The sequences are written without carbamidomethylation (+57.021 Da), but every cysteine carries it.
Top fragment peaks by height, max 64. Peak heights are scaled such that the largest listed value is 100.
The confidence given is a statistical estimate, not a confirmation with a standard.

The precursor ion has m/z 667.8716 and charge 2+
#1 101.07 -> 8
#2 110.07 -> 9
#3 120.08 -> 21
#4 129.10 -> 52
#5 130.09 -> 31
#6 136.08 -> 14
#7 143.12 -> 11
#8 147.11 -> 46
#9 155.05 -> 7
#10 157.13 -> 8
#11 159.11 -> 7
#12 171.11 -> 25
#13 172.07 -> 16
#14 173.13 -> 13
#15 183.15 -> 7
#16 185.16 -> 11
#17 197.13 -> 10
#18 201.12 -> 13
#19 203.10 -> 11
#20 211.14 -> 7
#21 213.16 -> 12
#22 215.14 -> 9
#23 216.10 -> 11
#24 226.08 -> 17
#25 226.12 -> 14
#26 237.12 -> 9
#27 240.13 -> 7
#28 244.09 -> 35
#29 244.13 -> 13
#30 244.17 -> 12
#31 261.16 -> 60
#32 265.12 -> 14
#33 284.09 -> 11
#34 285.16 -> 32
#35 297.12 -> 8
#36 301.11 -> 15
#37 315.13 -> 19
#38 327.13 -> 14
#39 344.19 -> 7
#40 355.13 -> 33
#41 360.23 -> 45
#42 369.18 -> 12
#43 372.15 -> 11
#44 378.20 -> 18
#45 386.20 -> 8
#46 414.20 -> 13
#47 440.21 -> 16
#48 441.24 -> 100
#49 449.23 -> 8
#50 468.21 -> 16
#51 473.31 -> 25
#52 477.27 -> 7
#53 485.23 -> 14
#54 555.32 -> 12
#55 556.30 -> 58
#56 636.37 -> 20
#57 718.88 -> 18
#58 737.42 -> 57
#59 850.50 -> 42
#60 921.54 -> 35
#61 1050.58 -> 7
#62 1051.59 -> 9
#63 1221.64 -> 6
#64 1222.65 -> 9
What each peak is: y1 +K at 147.11, y2 +N at 261.16, y3 +V at 360.23, y4 +I at 473.31, y5 +Y at 636.37, y6 +T at 737.42, y7 +I at 850.50, y8 +A at 921.54, y9 +E at 1050.58, y11 +GN at 1221.64, b2 +LG at 171.11, b3 +N at 285.16, b4 +E at 414.20, b5 +A at 485.23, y1-H2O at 129.10, y1-NH3 at 130.09, y2-NH3 at 244.13, b5-NH3 at 468.21, a2 at 143.12, a4 at 386.20, internal GN at 172.07, internal IV-CO at 185.16, internal IT-H2O at 197.13, internal IV at 213.16, internal IT at 215.14, internal NE-CO at 216.10, internal NE-H2O at 226.08, internal TY-CO at 237.12, internal NE at 244.09, internal TY at 265.12, internal NEA-H2O at 297.12, internal GNE at 301.11, internal NEA at 315.13, internal GNEA at 372.15, internal ITY at 378.20, internal TYIV at 477.27, Imm-Y at 136.08, y9 isotope at 1051.59
Match: LGNEAITYIVNK - 0.99
Modifications: none; Chemical formula: C60H99N15O19; Calculated mass: 1333.7242 Da; Precursor error: +3.4 ppm; Bonds covered: 11 of 11; Protein match: Long-chain-fatty-acid--CoA ligase 1 (ACSL1, P33121); Protein positions: 181-192; Taxon: Homo sapiens; Observed mass: 1333.729 Da

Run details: Origin (species): Homo sapiens. Experimental condition: method: Q Exactive, LC-MS/MS. The method of fragmentation was HCD.